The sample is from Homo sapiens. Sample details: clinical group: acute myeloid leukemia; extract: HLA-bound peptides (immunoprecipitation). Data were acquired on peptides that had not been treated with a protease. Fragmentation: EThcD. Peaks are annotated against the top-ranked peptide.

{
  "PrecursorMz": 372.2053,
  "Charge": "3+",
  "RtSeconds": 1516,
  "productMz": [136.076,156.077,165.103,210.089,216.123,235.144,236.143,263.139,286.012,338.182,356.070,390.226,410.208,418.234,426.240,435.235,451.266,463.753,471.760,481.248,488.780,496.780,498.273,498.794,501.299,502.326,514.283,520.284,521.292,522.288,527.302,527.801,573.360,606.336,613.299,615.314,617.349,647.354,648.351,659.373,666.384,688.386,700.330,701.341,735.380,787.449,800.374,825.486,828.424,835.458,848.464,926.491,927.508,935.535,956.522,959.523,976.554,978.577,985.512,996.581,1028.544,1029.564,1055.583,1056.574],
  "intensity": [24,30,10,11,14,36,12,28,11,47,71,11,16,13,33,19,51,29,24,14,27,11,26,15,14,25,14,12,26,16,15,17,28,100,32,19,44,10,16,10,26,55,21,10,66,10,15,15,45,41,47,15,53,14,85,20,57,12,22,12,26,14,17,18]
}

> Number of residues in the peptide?
Residues: 9.

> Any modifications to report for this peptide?
No reportable modification.

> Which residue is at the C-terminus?
Histidine (H)

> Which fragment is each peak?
[(156.077, "y1"), (390.226, "y6(2+)"), (471.760, "y7(2+)"), (522.288, "y8(2+)"), (666.384, "z5"), (926.491, "z7"), (463.753, "z7(2+)"), (514.283, "z8(2+)"), (959.523, "b8"), (606.336, "c5"), (735.380, "c6"), (848.464, "c7"), (976.554, "c8"), (488.780, "c8(2+)"), (927.508, "z7+1"), (700.330, "b6-18"), (136.076, "Imm-Y")]

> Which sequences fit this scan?
ATYPRELKH, probability 99%

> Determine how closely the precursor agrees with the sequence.
m/z calculated: 372.2050. Resulting error: +0.9 ppm.

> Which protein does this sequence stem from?
ATP-dependent DNA helicase DDX31 (DDX31, Q9H8H2), residues 723 to 731.

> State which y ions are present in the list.
y1, y6, y7 and y8.

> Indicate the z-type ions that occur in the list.
z5, z7 and z8.